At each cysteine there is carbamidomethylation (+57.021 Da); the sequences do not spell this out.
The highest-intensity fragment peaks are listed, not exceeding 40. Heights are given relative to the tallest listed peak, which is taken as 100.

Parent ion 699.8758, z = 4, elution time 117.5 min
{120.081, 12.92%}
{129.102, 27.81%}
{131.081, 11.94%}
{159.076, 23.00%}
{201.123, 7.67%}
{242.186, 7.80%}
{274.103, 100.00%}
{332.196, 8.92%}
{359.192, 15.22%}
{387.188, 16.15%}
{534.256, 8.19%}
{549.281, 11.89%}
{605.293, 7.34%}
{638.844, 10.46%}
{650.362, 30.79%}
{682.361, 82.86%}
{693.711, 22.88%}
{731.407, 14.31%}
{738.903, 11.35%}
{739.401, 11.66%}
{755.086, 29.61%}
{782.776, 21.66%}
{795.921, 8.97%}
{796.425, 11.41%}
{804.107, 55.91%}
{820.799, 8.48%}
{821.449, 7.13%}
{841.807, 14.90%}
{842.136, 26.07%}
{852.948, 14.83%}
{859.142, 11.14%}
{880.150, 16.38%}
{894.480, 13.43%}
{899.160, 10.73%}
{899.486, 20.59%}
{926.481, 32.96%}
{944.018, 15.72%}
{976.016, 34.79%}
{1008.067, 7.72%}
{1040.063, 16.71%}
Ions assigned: y4 (549.281) | y10^2+ (638.844) | y11^2+ +S (682.361) | y12^2+ +I (738.903) | y13^2+ +N (795.921) | y14^2+ +N (852.948) | y15^2+ +F (926.481) | y16^2+ +V (976.016) | y17^2+ +K (1040.063) | y17^3+ (693.711) | y18^3+ +I (731.407) | y19^3+ +A (755.086) | y20^3+ +F (804.107) | y21^3+ +L (841.807) | y22^3+ +D (880.150) | y23^3+ +G (899.160) | b2 +TG (159.076) | b3 +D (274.103) | b4 +L (387.188) | b5 +F (534.256) | b6 +A (605.293) | y11-64^2+ (650.362) | y15-64^2+ (894.480) | y16-64^2+ (944.018) | y17-64^2+ (1008.067) | a2 (131.081) | a4 (359.192) | internal-IS (201.123) | internal-IK (242.186) | internal-LFA (332.196) | imm F (120.081) | y12^2+ iso1 (739.401) | y13^2+ iso1 (796.425) | y21^3+ iso1 (842.136)
Likeliest peptide: TGDLFAIKVFNNISFLRPVDVQM[+15.9949]R (99%)
Elemental formula: C127H202N34O35S
Monoisotopic mass: 2795.4793 Da
Share of listed intensity explained: 88%
Protein: Serine/threonine-protein kinase TBK1 (TBK1, Q9UHD2)
Protein positions: 31-54
Species: Homo sapiens
Precursor neutral mass: 2795.474 Da
Residues the ladder does not order: F15-D20, V21-R24

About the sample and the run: The sample originates from Homo sapiens. Sample conditions: material: cultured breast cancer cells. The digest was prepared with trypsin. For these spectra the fragmentation method was HCD.